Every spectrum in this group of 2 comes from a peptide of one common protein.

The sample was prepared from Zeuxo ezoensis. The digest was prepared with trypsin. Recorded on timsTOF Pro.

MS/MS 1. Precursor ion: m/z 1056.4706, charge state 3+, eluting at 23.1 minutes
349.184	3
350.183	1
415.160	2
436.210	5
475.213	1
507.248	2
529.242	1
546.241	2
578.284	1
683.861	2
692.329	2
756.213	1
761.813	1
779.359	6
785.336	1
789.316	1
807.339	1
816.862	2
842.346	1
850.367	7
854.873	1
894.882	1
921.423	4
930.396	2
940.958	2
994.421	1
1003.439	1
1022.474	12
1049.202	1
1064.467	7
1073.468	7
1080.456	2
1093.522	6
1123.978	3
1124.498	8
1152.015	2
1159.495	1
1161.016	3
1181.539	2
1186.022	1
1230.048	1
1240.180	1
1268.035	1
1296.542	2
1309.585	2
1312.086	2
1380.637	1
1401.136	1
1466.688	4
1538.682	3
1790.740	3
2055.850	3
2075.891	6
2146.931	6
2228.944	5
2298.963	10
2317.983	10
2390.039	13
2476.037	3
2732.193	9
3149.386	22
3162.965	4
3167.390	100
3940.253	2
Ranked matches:
  AASTSGASSSSRSNSEAYSASQATAASNAASSSR, 0.99
Peak annotations:
mz,ion
349.184,y3+
436.210,y4+
475.213,b6+
507.248,y5+
546.241,b7+
578.284,y6+
692.329,y7+
779.359,y8+
789.316,b10-H2O+
807.339,b10+
842.346,b18-H2O++
894.882,b19++
921.423,y10+
930.396,b20++
1022.474,y11+
1064.467,b23-H2O++
1073.468,b23++
1093.522,y12+
1123.978,b24++
1159.495,b25++
1186.022,b26-H2O++
1230.048,b27-NH3++
1268.035,y26++
1401.136,b31-H2O++
1466.688,y16+
1538.682,b17+
2228.944,b24-H2O+
2317.983,b25+
2476.037,b27+
2732.193,b30+
3167.390,p+

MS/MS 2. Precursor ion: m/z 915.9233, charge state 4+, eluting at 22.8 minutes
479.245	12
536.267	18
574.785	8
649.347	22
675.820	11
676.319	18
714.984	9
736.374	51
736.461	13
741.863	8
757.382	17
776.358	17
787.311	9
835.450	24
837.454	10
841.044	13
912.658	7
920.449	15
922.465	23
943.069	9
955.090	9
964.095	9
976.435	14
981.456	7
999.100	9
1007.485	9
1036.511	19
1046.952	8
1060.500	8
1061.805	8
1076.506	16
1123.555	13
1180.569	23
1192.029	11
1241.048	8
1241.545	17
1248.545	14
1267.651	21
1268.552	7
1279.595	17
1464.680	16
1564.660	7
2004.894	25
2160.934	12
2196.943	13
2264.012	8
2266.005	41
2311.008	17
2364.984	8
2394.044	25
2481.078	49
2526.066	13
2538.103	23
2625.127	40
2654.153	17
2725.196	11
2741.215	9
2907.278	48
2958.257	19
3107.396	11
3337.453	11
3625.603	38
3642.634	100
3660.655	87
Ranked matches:
  RLSGGSAQYSSANANSGSHATSSSQSGSNSVSLGSSASK, 0.99
Peak annotations:
mz,ion
479.245,y5+
536.267,y6+
649.347,y7+
675.820,b14++
736.374,y8+
741.863,y16++
757.382,b8+
776.358,b16++
835.450,y9+
920.449,b9+
922.465,y10+
1007.485,b10+
1036.511,y11+
1046.952,y23-NH3++
1076.506,b11-H2O+
1123.555,y12+
1180.569,y13+
1241.048,b26++
1241.545,b26++ 13C
1248.545,y27++
1279.595,b13+
1464.680,b15+
2004.894,b21+
2160.934,b23-H2O+
2196.943,y24+
2266.005,b24+
2311.008,y25+
2394.044,b25+
2481.078,b26+
2538.103,b27+
2625.127,b28+
2654.153,y29+
2741.215,y30+
2907.278,b31-H2O+
3107.396,b33-H2O+
3660.655,p+

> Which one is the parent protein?
Fibroin 2A (A0A8K1SRZ6).